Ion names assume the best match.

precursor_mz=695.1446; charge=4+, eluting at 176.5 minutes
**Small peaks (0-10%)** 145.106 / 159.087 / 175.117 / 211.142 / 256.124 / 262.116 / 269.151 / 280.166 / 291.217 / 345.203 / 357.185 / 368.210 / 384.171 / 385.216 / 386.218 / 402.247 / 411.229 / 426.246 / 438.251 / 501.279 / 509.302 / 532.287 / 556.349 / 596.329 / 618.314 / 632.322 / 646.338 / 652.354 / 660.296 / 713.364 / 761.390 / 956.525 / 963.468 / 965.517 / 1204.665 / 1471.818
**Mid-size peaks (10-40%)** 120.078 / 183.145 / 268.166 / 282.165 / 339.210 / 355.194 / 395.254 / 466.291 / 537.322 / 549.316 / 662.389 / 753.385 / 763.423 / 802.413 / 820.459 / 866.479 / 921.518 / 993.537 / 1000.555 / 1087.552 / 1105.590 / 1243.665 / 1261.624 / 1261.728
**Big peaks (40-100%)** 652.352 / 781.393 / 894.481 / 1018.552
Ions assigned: 175.117 = y_1 +R, 402.247 = y_3 +NI, 549.316 = y_4 +F, 662.389 = y_5 +L, 820.459 = y_7 +GT, 921.518 = y_8 +T, 1018.552 = y_9 +P, 1105.590 = y_10 +S, 1204.665 = y_11 +V, 1471.818 = y_14 +PIG, 282.165 = b_1 +[iTRAQ4plex]-H, 395.254 = b_2 +L, 466.291 = b_3 +A, 537.322 = b_4 +A, 652.354 = b_5 +D, 781.393 = b_6 +E, 894.481 = b_7 +I, 993.537 = b_8 +V, 385.216 = y_3-NH3, 532.287 = y_4-NH3, 1000.555 = y_9-H2O, 501.279 = y_9-NH3++, 1243.665 = y_12-H2O, 866.479 = a_7, 211.142 = int(PI), 262.116 = int(FN), 268.166 = int(PIG), 355.194 = int(SPIG), 120.078 = imm F
Ranking:
* [iTRAQ4plex]-HLAADEIVLLSPIGVSPTGTLFNIR, probability 99%
Formula: C124[13C]3H209N32[15N]O36
Calculated monoisotopic mass: 2776.5609 Da
Precursor error: -4.2 ppm
Share of listed intensity explained: 63%
Bond coverage: 18 of 24
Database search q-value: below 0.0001
From protein: Amino-acid acetyltransferase (argA, A0A179BK27)
Protein positions: 161-185
Precursor neutral mass: 2776.549 Da

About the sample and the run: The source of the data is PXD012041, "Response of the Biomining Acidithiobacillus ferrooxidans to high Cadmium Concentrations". The sample derives from Acidithiobacillus ferrooxidans ATCC 53993. Digestion was done with trypsin. MS/MS acquired on TripleTOF 5600.